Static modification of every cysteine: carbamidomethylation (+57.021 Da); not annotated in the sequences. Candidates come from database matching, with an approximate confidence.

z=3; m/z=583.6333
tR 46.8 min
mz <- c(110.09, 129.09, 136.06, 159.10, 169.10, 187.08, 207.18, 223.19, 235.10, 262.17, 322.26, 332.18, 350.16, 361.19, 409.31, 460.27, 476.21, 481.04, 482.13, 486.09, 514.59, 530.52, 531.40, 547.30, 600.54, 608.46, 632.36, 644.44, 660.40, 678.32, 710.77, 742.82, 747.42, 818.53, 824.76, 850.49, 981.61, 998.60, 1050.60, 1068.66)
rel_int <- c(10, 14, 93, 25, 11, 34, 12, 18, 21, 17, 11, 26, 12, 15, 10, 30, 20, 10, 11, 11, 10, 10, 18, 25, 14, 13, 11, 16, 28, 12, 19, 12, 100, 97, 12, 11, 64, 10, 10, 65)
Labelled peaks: 262.17 y2+ | 460.27 y4+ | 531.40 y5+ | 644.44 y6+ | 187.08 b3++ | 747.42 b6+
Possible sequences:
1. KDEM[Oxidation]QVSLSALAPTSR (probable)
Modifications: oxidation on M4 | Molecular formula: C72H125N21O27S | Calculated monoisotopic mass: 1747.8774 Da | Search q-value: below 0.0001 | From protein: Uncharacterized protein (TGME49_304640, A0A125YTH9) | Protein positions: 357-372 | Organism: Toxoplasma gondii | Neutral mass: 1747.878 Da

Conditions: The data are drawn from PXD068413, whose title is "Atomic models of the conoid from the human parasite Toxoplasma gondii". Organism(s): Toxoplasma gondii. Isolated conoid preparation run on 12% Bis-Tris SDS-PAGE, lanes cut into three sections and pooled, in-gel trypsin digestion; 2 h gradient on C18 CSH nanocolumn, Orbitrap Eclipse OT-IT-HCD. Cleaved with trypsin. The instrument was Orbitrap Eclipse. Low-resolution MS/MS; allow 0.5 m/z on fragment masses.